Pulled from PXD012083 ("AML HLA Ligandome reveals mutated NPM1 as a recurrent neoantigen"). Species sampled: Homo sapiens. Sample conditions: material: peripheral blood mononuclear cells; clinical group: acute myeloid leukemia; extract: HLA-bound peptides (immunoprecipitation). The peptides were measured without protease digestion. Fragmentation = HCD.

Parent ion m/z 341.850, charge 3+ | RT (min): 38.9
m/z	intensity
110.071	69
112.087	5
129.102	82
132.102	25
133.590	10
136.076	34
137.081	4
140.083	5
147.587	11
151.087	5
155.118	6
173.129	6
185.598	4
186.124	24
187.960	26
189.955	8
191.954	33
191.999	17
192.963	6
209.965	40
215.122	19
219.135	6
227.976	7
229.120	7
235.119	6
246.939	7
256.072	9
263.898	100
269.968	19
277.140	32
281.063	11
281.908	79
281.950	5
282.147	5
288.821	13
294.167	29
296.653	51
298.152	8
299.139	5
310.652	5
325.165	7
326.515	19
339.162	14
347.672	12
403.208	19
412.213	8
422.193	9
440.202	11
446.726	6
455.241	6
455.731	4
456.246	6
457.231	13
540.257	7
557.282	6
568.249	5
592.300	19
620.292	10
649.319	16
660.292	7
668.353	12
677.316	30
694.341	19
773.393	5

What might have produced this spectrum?
HRYYGKSL
Confidence in the match: confident, 99%

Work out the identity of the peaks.
imm(H) = 110.07, imm(Y) = 136.08, b2-17 = 277.14, b5 = 677.32, b2 = 294.17, y1 = 132.10, b6^2+ = 403.21, a4 = 592.30, a5 = 649.32, b5^2+ = 339.16, b3 = 457.23, b2^2+ = 147.59, b3-17 = 440.20, b4 = 620.29, b3^2+ = 229.12, int(RYYG) = 540.26, b5-17 = 660.29, b7^2+ = 446.73, y2 = 219.14, imm(R-17) = 112.09, b4^2+ = 310.65, imm(Y) iso1 = 137.08